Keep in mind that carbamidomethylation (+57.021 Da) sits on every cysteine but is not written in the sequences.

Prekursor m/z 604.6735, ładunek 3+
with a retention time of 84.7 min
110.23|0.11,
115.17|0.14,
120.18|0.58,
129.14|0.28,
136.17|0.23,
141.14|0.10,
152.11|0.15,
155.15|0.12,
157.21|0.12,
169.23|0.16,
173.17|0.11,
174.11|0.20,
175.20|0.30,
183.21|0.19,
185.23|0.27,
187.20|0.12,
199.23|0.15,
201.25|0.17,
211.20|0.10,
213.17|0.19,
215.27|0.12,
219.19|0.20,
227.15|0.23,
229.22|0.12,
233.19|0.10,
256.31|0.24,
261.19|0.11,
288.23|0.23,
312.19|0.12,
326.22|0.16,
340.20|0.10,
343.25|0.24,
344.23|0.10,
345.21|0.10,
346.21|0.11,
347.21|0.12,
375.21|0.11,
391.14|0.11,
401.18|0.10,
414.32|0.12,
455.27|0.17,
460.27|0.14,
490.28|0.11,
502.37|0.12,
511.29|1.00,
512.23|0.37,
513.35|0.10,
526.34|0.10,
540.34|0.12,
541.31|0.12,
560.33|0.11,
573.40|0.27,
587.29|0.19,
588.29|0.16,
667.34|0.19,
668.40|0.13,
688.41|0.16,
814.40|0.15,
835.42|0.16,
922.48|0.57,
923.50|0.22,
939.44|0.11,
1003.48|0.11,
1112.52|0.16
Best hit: VLFPEIDALFGVPAPAR (prob. 90%)
PTMs: none; Monoisotopic mass: 1810.9982 Da; Precursor error: +0.3 ppm; Intensity explained: 35%; Backbone bonds with an ion: 6 of 16; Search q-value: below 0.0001; Source protein: Multifunctional CCA protein (cca, Q8XBL4); Position in protein: 205-221; Species: Escherichia coli; Observed mass: 1810.999 Da; Stretches of unproven order: V1-L2, F3-F10, G11-V12, P15-A16
Fragment annotation: y(1) +R 175.20; y(3) +PA 343.25; y(4) +A 414.32; y(5) +P 511.29; y(5)^2 256.31; y(7) +GV 667.34; b(2) +VL 213.17; b(10)^2 573.40; y(3)-17 326.22; a(2) 185.23; b(7) or y(8) 814.40; immonium F 120.18; y(5) 13C 512.23

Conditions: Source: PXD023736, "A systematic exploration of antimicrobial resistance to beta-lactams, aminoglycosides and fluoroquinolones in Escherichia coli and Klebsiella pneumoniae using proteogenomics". The sample was obtained from Escherichia coli. Sample details: material: cell pellet; medium: Mueller-Hinton II broth; time: overnight culture. The proteins had been digested by trypsin. The measurements used Orbitrap Fusion Lumos as the mass spectrometer and HCD for fragmentation. The fragment scans are low resolution (about ±0.5 m/z).